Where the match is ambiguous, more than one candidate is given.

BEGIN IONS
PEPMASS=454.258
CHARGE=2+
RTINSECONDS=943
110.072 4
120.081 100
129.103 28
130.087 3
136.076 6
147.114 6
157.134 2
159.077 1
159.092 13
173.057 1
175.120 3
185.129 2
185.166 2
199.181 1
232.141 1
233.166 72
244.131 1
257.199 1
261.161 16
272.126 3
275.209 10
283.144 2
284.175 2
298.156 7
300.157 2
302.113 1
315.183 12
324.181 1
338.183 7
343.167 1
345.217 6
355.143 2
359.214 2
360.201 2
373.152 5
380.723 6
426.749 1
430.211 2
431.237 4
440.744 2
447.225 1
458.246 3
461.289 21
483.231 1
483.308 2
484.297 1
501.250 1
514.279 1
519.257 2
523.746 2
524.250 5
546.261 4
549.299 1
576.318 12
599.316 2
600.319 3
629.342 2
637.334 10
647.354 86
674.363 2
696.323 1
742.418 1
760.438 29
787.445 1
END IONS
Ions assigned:
y1 +K 147.114
y2 +K 275.209
y3 +W 461.289
y4 +D 576.318
y5 +A 647.354
y5++ 324.181
y6 +L 760.438
y6++ 380.723
b2 +FL 261.161
b4 +AD 447.225
y1-H2O 129.103
y1-NH3 130.087
y2-H2O 257.199
y5-H2O 629.342
a2 233.166
int. LA-CO 157.134
int. LA 185.129
int. LAD 300.157
int. DW 302.113
int. WK 315.183
int. ADW 373.152
int. DWK 430.211
int. ADWK 501.250
imm. F 120.081
imm. W 159.092
Proposed peptide: FLADWKK (near certain, 99%)
Modified residues: none
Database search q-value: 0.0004
Protein's organism: Acididesulfobacillus acetoxydans
Observed mass: 906.501 Da
Order not fixed by the main ion series: none
Likely also present: LVRNPHYFLKDAQGR, charge 4, m/z 454.25; its peaks: y1 175.120, y2 232.141, y3 360.201, y4 431.237, b4 483.308, y6 674.363, y7 787.445

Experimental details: Species: Acididesulfobacillus acetoxydans. Experimental condition: strain: DSM 29876; material: cells; medium: anoxic basal medium with glycerol and yeast extract; time: mid-exponential phase; treatment: nitrate as electron acceptor (20 mM nitrate). The digestion used trypsin. Run on Orbitrap Exploris 480, fragmented with HCD.